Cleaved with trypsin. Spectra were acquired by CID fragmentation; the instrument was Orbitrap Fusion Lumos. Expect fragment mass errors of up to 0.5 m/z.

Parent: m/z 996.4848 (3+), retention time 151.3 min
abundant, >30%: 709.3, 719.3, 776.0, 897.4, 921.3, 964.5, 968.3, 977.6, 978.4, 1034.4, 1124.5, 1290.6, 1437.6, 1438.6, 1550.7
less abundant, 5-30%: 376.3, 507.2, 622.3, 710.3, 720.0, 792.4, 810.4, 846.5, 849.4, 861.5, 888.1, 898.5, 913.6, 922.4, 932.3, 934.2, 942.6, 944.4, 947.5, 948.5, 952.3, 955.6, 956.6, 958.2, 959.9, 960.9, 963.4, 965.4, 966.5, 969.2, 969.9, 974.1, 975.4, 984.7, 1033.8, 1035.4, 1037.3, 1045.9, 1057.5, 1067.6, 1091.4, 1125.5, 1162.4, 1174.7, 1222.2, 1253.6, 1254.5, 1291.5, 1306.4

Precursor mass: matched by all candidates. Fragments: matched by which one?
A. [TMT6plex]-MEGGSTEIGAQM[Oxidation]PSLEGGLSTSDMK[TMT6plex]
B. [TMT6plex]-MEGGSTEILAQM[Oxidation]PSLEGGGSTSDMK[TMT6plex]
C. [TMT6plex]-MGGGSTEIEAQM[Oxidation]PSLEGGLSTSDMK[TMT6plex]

(A)

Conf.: 0.99
Peak annotations:
y1 376.3
y2 507.2
y3 622.3
y4 709.3
y5 810.4
y6 897.4
y8 1067.6
y9 1124.5
y10 1253.6
y13 1550.7
y13(2+) 776.0
y14(2+) 849.4
y15(2+) 913.6
y17(2+) 977.6
b7 921.3
b8 1034.4
b9 1091.4
b10 1162.4
b11 1290.6
b12 1437.6
b12(2+) 719.3
b16(2+) 932.3
b19(2+) 1045.9
b24(2+) 1306.4
b22-H2O(2+) 1174.7
b6 or y5-H2O 792.4
y4 M+1 710.3
y6 M+1 898.5
b7 M+1 922.4
b8 M+1 1035.4
y9 M+1 1125.5
y10 M+1 1254.5
b11 M+1 1291.5
b12 M+1 1438.6